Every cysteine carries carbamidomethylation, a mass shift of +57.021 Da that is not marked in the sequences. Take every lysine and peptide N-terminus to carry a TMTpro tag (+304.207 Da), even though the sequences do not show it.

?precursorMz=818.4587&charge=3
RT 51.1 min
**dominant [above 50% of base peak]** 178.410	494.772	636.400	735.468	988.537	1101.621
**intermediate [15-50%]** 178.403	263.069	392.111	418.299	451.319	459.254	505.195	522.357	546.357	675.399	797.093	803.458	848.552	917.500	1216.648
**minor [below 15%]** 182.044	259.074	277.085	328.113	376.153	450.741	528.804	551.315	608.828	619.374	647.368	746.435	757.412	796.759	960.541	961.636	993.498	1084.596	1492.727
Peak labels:
m/z 451.319: y(1)
m/z 522.357: y(2)
m/z 636.400: y(3)
m/z 735.468: y(4)
m/z 848.552: y(5)
m/z 961.636: y(6)
m/z 418.299: b(1)
m/z 546.357: b(2)
m/z 675.399: b(3)
m/z 803.458: b(4)
m/z 917.500: b(5)
m/z 988.537: b(6)
m/z 1101.621: b(7)
m/z 1216.648: b(8)
m/z 1492.727: b(10)
m/z 619.374: y(3)-17
m/z 1084.596: b(7)-17
m/z 960.541: a(6)
m/z 259.074: internal M[Oxidation]E-18
m/z 263.069: internal DM[Oxidation]
m/z 277.085: internal M[Oxidation]E
m/z 376.153: internal IDM[Oxidation]
m/z 392.111: internal DM[Oxidation]E
m/z 505.195: internal IDM[Oxidation]E
Match: LQEQNAIDM[Oxidation]EIIVNAK 99%
Modifications: oxidation on M9 | Precursor error: +2.0 ppm | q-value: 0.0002 | Protein: UTP--glucose-1-phosphate uridylyltransferase (UGP2, Q16851) | Location: 342-357 | Species: Homo sapiens | Stretches of unproven order: M9-E10

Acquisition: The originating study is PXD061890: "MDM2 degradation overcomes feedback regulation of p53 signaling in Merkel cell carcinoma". Source organism: Homo sapiens. The protein sample was treated with trypsin for digestion. Instrument: Orbitrap Fusion Lumos, HCD.